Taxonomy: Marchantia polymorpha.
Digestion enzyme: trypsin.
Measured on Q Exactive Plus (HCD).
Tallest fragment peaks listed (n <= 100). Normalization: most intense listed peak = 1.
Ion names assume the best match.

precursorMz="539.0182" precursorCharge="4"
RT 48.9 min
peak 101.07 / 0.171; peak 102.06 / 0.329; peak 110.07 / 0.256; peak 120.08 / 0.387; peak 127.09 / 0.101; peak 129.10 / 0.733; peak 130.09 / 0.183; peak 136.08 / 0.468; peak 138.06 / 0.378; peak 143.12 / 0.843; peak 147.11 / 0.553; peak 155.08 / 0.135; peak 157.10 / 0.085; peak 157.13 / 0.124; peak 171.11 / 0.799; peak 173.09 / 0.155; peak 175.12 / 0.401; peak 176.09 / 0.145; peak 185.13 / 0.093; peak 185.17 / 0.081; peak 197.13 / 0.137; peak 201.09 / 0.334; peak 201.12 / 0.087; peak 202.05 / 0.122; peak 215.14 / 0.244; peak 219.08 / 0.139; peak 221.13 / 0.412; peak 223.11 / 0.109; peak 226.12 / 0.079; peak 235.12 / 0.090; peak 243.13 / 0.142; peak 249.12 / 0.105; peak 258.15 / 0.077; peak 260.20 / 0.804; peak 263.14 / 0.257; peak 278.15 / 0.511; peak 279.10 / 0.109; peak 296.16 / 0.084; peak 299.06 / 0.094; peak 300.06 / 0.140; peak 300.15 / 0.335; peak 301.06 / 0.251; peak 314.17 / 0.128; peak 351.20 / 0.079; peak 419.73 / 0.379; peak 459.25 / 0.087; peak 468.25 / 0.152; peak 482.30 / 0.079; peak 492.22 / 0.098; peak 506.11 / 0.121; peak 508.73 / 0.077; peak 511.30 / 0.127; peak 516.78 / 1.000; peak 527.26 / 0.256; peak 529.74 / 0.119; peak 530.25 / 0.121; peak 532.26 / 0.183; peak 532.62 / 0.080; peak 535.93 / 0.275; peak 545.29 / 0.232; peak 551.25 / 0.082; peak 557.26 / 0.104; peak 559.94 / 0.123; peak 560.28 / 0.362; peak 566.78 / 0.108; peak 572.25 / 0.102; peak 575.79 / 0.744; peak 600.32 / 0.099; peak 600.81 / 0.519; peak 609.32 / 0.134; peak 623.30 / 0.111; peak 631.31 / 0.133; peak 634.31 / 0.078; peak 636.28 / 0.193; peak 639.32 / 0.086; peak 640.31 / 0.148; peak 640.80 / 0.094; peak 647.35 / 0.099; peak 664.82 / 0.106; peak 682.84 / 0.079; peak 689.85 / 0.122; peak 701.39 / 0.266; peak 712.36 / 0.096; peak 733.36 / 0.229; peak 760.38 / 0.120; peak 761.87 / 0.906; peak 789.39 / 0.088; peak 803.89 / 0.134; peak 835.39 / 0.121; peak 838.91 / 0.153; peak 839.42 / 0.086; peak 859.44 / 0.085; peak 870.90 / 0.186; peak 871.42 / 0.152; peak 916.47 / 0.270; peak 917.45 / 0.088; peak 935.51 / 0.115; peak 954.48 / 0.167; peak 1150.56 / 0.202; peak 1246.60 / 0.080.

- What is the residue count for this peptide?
  20 amino acid residues.

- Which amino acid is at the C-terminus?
  Lysine, symbol K.

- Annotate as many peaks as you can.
  147.11 -> y1 +K | 278.15 -> y2 +M | 760.38 -> y6 | 859.44 -> y7 +V | 916.47 -> y8 +G | 527.26 -> y9++ +H | 1150.56 -> y10 +P | 575.79 -> y10++ | 640.31 -> y11++ +E | 689.85 -> y12++ +V | 733.36 -> y13++ +S | 761.87 -> y14++ +G | 835.39 -> y15++ +M(ox) | 557.26 -> y15+++ | 870.90 -> y16++ +A | 171.11 -> b2 +VA | 300.15 -> b3 +E | 631.31 -> b6 +LAM(ox) | 129.10 -> y1-H2O | 130.09 -> y1-NH3 | 566.78 -> y10-H2O++ | 838.91 -> y16-CH4SO++ | 143.12 -> a2 | 296.16 -> int(AEL-H2O) | 314.17 -> int(AEL) | 102.06 -> imm. E | 110.07 -> imm. H

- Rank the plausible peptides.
  VAELAM(ox)GSVEPHGVNRPDMK (prob. 0.99)